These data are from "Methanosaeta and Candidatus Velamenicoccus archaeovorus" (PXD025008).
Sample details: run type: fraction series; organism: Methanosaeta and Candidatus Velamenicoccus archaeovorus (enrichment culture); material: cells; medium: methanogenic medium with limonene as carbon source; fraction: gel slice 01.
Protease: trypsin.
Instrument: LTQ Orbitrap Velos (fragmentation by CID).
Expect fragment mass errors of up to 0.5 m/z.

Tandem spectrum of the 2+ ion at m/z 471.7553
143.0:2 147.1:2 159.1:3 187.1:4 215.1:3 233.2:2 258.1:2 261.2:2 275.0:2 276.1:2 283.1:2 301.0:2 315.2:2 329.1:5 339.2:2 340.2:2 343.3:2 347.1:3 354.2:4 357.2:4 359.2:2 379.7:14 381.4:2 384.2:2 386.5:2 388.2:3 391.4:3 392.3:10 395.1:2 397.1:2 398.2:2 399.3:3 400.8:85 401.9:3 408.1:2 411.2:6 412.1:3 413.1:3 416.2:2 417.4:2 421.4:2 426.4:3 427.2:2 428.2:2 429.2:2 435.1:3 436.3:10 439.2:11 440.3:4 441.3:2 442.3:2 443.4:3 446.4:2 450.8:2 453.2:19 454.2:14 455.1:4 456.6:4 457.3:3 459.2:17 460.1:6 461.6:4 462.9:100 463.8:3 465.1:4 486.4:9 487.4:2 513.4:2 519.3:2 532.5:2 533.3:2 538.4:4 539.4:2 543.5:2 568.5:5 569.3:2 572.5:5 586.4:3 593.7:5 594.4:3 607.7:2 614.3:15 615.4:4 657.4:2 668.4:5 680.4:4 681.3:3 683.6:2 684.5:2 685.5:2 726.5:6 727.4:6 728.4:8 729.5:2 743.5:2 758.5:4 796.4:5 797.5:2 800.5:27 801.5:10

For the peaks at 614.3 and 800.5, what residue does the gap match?
A gap of 186.2 fits tryptophan (W), residue mass 186.1.

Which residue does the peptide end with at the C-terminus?
The residue is lysine (K).

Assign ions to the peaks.
* 357.2 = y3 +PLK
* 486.4 = y4 +E
* 614.3 = y5 +Q
* 800.5 = y6 +W
* 400.8 = y6++
* 436.3 = y7++ +A
* 329.1 = b3 +AAW
* 457.3 = b4 +Q
* 586.4 = b5 +E
* 796.4 = b7 +PL
* 439.2 = b4-H2O
* 462.9 = precursor-H2O++
* 159.1 = imm(W)
* 487.4 = y4 isotope
* 615.4 = y5 isotope
* 797.5 = b7 isotope
* 801.5 = y6 isotope

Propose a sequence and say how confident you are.
AAWQEPLK, 99%

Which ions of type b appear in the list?
b3, b4, b5 and b7.

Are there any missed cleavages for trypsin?
Missed cleavages: none.

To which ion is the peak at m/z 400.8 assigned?
m/z 400.8: y6++, the last 6 residues (WQEPLK), charge 2+.